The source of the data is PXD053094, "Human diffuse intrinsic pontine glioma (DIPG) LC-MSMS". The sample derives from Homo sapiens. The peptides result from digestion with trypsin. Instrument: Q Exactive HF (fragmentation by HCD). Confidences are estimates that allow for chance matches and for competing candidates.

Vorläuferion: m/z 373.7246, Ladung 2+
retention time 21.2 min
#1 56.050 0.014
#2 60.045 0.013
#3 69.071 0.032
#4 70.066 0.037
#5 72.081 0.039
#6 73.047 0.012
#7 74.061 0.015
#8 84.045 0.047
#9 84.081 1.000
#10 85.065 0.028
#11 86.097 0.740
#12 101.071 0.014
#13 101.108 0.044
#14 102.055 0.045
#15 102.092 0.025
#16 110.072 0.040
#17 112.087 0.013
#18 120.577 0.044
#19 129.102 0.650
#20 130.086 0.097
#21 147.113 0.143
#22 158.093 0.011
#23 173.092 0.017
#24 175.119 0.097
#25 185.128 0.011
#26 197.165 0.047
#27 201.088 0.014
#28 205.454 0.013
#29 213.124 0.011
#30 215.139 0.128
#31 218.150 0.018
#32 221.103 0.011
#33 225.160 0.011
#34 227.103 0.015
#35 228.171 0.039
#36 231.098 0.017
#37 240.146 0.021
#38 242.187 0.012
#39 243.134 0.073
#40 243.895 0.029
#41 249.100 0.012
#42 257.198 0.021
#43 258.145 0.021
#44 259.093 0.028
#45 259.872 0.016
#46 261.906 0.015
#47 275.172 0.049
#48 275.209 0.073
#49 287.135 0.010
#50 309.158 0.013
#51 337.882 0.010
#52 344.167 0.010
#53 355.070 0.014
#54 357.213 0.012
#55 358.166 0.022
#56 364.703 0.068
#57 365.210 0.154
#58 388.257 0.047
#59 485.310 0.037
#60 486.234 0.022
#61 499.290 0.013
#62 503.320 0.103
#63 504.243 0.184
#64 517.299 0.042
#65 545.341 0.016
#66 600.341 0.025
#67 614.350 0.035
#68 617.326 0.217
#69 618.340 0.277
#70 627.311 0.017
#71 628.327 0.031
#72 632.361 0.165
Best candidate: KTELGAK
Confidence: 99%
Chemical formula: C32H59N9O11 | Calculated mass: 745.4334 Da | Error: +1.7 ppm | Explained intensity: 63% | Bonds covered: 6 of 6 | Source protein: Eukaryotic translation initiation factor 3 subunit A (EIF3A, Q14152) | Position in protein: 645-651 | Precursor neutral mass: 745.435 Da
Ions assigned: {"y1": 147.113, "y2": 218.150, "y3": 275.172, "y4": 388.257, "y5": 517.299, "y6": 618.340, "b6": 600.341, "y1-H2O": 129.102, "y1-NH3": 130.086, "y3-NH3": 258.145, "y5-H2O": 499.290, "b2-NH3": 213.124, "a1": 101.108, "precursor-NH3++": 365.210, "imm. T": 74.061, "imm. E-H2O": 84.045, "imm. K-NH3": 84.081, "imm. L/I": 86.097, "imm. E": 102.055}